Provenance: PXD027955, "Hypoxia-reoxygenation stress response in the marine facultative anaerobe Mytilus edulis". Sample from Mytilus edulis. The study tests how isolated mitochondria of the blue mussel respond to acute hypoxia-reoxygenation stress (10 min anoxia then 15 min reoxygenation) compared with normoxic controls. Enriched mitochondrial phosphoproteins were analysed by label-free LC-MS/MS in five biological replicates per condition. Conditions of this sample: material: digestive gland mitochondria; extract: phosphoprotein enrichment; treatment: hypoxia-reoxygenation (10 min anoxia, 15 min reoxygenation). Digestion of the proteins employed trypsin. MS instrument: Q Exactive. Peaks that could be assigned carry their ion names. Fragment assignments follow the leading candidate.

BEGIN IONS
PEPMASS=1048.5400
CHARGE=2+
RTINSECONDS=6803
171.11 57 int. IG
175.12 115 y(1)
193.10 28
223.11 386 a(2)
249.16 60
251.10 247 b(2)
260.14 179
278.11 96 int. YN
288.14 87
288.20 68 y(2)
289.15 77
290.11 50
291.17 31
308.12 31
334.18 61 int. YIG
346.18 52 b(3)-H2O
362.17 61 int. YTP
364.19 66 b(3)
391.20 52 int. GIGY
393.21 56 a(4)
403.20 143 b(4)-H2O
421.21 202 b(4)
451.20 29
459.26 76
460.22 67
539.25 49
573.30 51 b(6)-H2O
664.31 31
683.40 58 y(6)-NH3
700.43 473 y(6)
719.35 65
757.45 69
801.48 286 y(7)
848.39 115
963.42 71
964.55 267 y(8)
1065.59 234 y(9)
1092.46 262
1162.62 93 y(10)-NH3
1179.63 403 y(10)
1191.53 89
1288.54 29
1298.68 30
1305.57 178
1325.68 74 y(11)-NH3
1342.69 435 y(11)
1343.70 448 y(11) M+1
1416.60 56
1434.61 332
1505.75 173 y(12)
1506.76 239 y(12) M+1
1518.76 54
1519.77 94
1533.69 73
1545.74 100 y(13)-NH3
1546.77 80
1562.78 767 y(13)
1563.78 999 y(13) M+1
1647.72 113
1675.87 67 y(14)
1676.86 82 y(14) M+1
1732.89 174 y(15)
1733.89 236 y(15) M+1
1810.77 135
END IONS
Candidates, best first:
- SYIGIGYYNTYTPTTILR, probability 0.99
Chemical formula: C98H146N22O29 | Calculated monoisotopic mass: 2095.0626 Da | Error: +1.4 ppm | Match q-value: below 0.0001 | Protein match: Glycine cleavage system P protein (MEDL_18607, A0A8S3R8L1) | Residues: 114-131 | Taxon: Mytilus edulis | Precursor neutral mass: 2095.065 Da | Residues whose order the peaks leave open: S1-Y2, P13-I16